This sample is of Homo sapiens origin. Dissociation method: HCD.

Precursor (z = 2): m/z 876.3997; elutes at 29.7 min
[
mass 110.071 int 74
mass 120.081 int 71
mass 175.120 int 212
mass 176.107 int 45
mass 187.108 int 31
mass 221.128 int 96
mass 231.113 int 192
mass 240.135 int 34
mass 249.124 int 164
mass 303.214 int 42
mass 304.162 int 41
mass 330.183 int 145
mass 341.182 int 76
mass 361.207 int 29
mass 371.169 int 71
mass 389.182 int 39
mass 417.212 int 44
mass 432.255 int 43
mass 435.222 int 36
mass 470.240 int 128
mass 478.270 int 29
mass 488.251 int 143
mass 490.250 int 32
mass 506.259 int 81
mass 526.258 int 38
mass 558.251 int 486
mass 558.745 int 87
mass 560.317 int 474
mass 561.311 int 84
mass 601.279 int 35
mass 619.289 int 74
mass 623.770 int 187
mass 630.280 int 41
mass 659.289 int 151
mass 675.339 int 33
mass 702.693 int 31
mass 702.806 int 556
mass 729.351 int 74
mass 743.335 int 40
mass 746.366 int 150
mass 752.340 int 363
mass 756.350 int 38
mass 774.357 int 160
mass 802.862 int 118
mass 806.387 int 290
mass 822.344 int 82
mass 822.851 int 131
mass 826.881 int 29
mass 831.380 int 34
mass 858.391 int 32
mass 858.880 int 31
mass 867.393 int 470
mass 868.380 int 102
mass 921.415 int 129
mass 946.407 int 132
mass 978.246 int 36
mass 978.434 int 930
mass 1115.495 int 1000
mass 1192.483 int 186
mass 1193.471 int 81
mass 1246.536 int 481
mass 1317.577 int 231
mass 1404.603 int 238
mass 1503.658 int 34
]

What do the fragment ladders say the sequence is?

A precursor at m/z 876.3997 with charge 2+ means a neutral mass of 1750.785 Da.

y ladder from the C-terminus, baseline water + proton = 19.018:
y1 175.120: +156.102 = R
y2 304.162: +129.042 = E
y3 432.255: +128.093 = K
y4 560.317: +128.062 = Q
y5 675.339: +115.022 = D
y6 806.387: +131.048 = M
y7 921.415: +115.028 = D
y8 978.434: +57.019 = G
y9 1115.495: +137.061 = H
y10 1246.536: +131.041 = M
y11 1317.577: +71.041 = A
y12 1404.603: +87.026 = S
y13 1503.658: +99.055 = V
From the final y ion to the whole peptide (MH+): 248.13 = maybe F + T; order not shown

From a start of one proton (1.007), the b ions read from the N-terminal end:
b2 249.124: +248.117 = maybe F + T; order not shown
b? 435.222: +186.098 = maybe W, or S + V; order not shown
b? 506.259: +71.037 = A
b? 774.357: +268.098 = maybe H + M; order not shown
b? 831.380: +57.023 = G
b? 946.407: +115.027 = D
b? 1192.483: +246.076 = maybe D + M; order not shown

Together the steps give <248.117>VSAMHGDMDQKER, with each open stretch written as its mass.

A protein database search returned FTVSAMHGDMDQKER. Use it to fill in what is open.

FT weighs 248.116, for the gap of 248.117.
Peptide mass: 1750.777 Da (calculated).

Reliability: 99%
Peak labels:
mz,ion
110.071,imm H
120.081,imm F
175.120,y1
187.108,VS internal
221.128,a2
231.113,b2-18
249.124,b2
304.162,y2
330.183,b3-18
417.212,b4-18
432.255,y3
435.222,b4
478.270,a5
488.251,b5-18
506.259,b5
558.251,y9^2+
560.317,y4
619.289,b6-18
623.770,y10^2+
659.289,y11^2+
675.339,y5
702.806,y12^2+
743.335,y13-18^2+
746.366,a7
752.340,y13^2+
756.350,b7-18
774.357,b7
802.862,y14^2+
806.387,y6
831.380,b8
867.393,parent-18^2+
921.415,y7
946.407,b9
978.434,y8
1115.495,y9
1192.483,b11
1246.536,y10
1317.577,y11
1404.603,y12
1503.658,y13